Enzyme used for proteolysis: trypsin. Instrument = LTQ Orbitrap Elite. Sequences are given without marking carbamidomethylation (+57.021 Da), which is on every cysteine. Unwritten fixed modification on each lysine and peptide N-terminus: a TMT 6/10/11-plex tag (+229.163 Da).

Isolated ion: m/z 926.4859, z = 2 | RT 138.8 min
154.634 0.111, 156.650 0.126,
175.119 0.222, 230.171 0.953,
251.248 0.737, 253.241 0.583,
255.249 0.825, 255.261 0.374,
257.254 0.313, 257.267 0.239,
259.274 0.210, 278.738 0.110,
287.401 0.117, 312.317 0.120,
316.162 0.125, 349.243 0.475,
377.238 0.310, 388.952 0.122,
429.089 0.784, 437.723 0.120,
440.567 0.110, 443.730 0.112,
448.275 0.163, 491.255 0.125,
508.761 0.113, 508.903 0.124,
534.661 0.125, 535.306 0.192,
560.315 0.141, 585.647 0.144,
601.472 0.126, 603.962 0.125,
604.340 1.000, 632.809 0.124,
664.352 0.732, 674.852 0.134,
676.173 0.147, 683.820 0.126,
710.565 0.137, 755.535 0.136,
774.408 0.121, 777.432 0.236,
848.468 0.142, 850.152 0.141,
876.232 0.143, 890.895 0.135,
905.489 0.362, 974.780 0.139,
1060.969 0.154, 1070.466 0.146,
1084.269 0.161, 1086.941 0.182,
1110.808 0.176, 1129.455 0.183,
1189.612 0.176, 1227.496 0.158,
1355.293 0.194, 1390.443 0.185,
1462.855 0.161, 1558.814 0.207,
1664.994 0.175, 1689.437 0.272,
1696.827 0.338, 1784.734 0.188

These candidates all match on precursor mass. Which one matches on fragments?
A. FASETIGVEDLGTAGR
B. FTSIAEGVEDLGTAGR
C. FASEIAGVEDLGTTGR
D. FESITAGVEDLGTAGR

Candidate C, FASEIAGVEDLGTTGR. b and y ions matched: 5 for A, 2 for B, 10 for C and 2 for D.

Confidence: 99%
Assigned peaks: [(175.119, "y1"), (230.171, "whole tag"), (316.162, "y3-17"), (349.243, "a1"), (377.238, "b1"), (448.275, "b2"), (491.255, "y5"), (535.306, "b3"), (604.340, "y6"), (664.352, "b4"), (777.432, "b5"), (848.468, "b6"), (905.489, "b7")]